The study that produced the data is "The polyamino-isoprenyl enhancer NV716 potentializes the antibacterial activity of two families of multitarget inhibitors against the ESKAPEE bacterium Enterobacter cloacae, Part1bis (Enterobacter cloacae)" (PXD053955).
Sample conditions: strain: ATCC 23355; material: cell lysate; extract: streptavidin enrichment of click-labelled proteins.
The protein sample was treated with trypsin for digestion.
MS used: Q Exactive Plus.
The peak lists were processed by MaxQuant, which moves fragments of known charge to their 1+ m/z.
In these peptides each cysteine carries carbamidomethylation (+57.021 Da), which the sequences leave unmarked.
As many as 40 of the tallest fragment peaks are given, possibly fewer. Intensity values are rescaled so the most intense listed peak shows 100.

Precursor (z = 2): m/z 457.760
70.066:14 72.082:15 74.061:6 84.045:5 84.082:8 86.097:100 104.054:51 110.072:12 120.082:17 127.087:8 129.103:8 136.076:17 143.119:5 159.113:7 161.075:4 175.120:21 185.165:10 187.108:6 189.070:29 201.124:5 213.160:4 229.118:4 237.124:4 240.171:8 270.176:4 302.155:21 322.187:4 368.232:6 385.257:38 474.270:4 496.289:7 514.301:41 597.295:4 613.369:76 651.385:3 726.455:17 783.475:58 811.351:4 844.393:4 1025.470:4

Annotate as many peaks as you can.
175.120 y1 +R; 385.257 y3 +PL; 514.301 y4 +E; 613.369 y5 +V; 726.455 y6 +L; 783.475 y7 +G; 189.070 b2 +MG; 302.155 b3 +L; 368.232 y3-NH3; 496.289 y4-H2O; 161.075 a2; 185.165 int(LV-CO); 201.124 int(VE-CO); 213.160 int(LV); 229.118 int(VE); 70.066 immonium P; 72.082 immonium V; 84.045 immonium E-H2O; 86.097 immonium L/I; 104.054 immonium M

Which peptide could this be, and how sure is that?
{"MGLVEPLR": "secure, 99%"}

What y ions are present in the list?
y1, y3, y4, y5, y6 and y7.

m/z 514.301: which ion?
The ion y4 gives the peak at m/z 514.301; it corresponds to the last 4 residues (EPLR), charge 1+.

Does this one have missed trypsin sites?
No site was missed.

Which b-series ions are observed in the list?
b2 and b3.